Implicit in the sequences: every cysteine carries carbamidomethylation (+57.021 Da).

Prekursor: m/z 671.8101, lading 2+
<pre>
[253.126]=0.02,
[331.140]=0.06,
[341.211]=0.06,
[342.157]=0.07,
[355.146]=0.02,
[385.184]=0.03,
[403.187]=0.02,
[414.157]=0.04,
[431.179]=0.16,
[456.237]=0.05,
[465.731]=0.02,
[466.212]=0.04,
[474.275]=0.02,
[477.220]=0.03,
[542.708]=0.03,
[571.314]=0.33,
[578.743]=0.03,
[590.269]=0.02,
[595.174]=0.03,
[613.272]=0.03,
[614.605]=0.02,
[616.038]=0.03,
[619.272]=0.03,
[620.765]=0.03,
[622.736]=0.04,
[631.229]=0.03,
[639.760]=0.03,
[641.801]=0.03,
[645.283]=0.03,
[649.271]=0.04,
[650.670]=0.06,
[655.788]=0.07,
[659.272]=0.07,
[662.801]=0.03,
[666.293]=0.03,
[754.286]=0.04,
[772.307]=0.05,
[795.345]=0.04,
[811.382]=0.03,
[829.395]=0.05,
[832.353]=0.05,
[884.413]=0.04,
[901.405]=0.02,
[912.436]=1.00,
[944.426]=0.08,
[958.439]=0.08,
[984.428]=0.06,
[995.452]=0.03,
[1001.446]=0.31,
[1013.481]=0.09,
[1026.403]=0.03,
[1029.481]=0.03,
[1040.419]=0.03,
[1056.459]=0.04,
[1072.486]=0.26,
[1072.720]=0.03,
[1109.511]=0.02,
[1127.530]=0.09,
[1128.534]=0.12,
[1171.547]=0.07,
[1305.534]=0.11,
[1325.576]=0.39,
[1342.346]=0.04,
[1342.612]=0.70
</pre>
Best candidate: TNNTPEDPPTTR, probable, 90%
PTMs: none; Calculated monoisotopic mass: 1341.6161 Da; Share of listed intensity explained: 45%; Cleavages seen: 4 of 11; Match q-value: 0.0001; From protein: DUF4045 domain-containing protein (PDIGIT_LOCUS9538, A0A9W4XLJ8); Protein positions: 898-909; Organism: Periconia digitata; Precursor neutral mass: 1341.606 Da; Residues whose order the peaks leave open: T1-N2, P5-D7, P8-R12
Peaks accounted for:
<pre>
[253.126]=0.02 unassigned,
[331.140]=0.06 unassigned,
[341.211]=0.06 unassigned,
[342.157]=0.07 unassigned,
[355.146]=0.02 unassigned,
[385.184]=0.03 unassigned,
[403.187]=0.02 unassigned,
[414.157]=0.04 b4-NH3+,
[431.179]=0.16 b4+,
[456.237]=0.05 unassigned,
[465.731]=0.02 unassigned,
[466.212]=0.04 unassigned,
[474.275]=0.02 unassigned,
[477.220]=0.03 unassigned,
[542.708]=0.03 unassigned,
[571.314]=0.33 y5+,
[578.743]=0.03 unassigned,
[590.269]=0.02 unassigned,
[595.174]=0.03 unassigned,
[613.272]=0.03 unassigned,
[614.605]=0.02 unassigned,
[616.038]=0.03 unassigned,
[619.272]=0.03 unassigned,
[620.765]=0.03 unassigned,
[622.736]=0.04 unassigned,
[631.229]=0.03 unassigned,
[639.760]=0.03 unassigned,
[641.801]=0.03 unassigned,
[645.283]=0.03 unassigned,
[649.271]=0.04 unassigned,
[650.670]=0.06 unassigned,
[655.788]=0.07 unassigned,
[659.272]=0.07 unassigned,
[662.801]=0.03 precursor-H2O++,
[666.293]=0.03 unassigned,
[754.286]=0.04 b7-H2O+,
[772.307]=0.05 b7+,
[795.345]=0.04 unassigned,
[811.382]=0.03 unassigned,
[829.395]=0.05 unassigned,
[832.353]=0.05 unassigned,
[884.413]=0.04 unassigned,
[901.405]=0.02 unassigned,
[912.436]=1.00 y8+,
[944.426]=0.08 unassigned,
[958.439]=0.08 unassigned,
[984.428]=0.06 unassigned,
[995.452]=0.03 unassigned,
[1001.446]=0.31 unassigned,
[1013.481]=0.09 y9+,
[1026.403]=0.03 unassigned,
[1029.481]=0.03 unassigned,
[1040.419]=0.03 unassigned,
[1056.459]=0.04 unassigned,
[1072.486]=0.26 unassigned,
[1072.720]=0.03 unassigned,
[1109.511]=0.02 y10-H2O+,
[1127.530]=0.09 y10+,
[1128.534]=0.12 unassigned,
[1171.547]=0.07 unassigned,
[1305.534]=0.11 unassigned,
[1325.576]=0.39 unassigned,
[1342.346]=0.04 unassigned,
[1342.612]=0.70 precursor+
</pre>

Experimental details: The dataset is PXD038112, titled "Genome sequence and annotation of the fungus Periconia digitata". The sample originates from Periconia digitata. The sample: strain: Y3 (CNCM I-4278); material: mycelium. The digesting enzyme was trypsin. Instrument of acquisition: timsTOF Pro.